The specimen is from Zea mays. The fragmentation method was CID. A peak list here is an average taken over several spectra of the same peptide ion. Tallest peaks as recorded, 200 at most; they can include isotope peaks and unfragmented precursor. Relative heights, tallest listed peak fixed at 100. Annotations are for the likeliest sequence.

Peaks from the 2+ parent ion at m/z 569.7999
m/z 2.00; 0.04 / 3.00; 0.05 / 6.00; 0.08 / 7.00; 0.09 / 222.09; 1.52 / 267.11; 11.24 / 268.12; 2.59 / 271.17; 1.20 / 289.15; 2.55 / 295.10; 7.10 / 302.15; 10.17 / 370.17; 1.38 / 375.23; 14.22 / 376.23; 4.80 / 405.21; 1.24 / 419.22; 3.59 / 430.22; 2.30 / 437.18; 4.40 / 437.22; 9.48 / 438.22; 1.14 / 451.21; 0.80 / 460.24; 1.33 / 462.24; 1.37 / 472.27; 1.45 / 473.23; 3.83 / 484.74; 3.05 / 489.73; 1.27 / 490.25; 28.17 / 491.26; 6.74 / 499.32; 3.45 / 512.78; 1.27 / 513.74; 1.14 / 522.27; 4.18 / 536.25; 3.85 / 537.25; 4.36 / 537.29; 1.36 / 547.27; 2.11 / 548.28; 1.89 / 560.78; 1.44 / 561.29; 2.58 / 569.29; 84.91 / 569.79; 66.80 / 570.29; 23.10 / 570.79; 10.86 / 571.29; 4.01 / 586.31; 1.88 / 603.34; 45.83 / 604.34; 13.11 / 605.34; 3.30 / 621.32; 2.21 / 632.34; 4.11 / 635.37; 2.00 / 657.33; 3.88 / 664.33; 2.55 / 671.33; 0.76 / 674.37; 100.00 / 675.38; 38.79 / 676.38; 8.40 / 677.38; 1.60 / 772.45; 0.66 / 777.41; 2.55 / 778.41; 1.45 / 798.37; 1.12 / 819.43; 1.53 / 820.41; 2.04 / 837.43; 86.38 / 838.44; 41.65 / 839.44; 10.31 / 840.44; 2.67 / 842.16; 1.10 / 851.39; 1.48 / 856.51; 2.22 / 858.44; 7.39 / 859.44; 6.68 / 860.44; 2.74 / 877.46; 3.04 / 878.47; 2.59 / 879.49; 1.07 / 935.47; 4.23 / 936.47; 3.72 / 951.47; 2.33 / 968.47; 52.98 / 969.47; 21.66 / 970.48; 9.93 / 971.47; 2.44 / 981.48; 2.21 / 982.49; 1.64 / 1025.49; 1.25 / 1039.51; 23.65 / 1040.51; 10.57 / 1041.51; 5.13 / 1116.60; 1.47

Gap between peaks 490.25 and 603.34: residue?
The gap amounts to 113.09; the matching residue is leucine or isoleucine (L/I) at residue mass 113.08.

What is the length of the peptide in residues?
The peptide has 10 residues.

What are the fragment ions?
int(MY-CO) = 267.11; int(MY-CO) isotope = 268.12; y2-NH3 = 271.17; int(MY) = 295.10; b3 = 302.15; y3 = 375.23; y3 isotope = 376.23; y7++ = 419.22; int(AMYA) = 437.18; y4-NH3 = 473.23; y8++ = 484.74; y4 = 490.25; y4 isotope = 491.26; b5 = 536.25; precursor-H2O++ = 560.78; precursor++ = 569.79; precursor++ isotope = 570.29; precursor++ 2nd isotope = 570.79; precursor++ 3rd isotope = 571.29; y5-NH3 = 586.31; y5 = 603.34; y5 isotope = 604.34; y5 2nd isotope = 605.34; y6 = 674.37; y6 isotope = 675.38; y6 2nd isotope = 676.38; y6 3rd isotope = 677.38; y7-H2O = 819.43; y7-NH3 = 820.41; y7 = 837.43; y7 isotope = 838.44; y7 2nd isotope = 839.44; y7 3rd isotope = 840.44; b8 = 851.39; y8 = 968.47; y8 isotope = 969.47; y8 2nd isotope = 970.48; y8 3rd isotope = 971.47; y9 = 1039.51; y9 isotope = 1040.51; y9 2nd isotope = 1041.51

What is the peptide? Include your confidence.
VAMYAIDSLR
Match probability: 99%

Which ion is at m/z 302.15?
The ion at m/z 302.15 is b3, corresponding to the first 3 residues (VAM), charge 1+.

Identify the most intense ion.
The peak at m/z 674.37 is assigned to y6, which represents the last 6 residues (AIDSLR), charge 1+.

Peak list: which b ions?
b3, b5 and b8.

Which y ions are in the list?
y3, y4, y5, y6, y7, y8 and y9.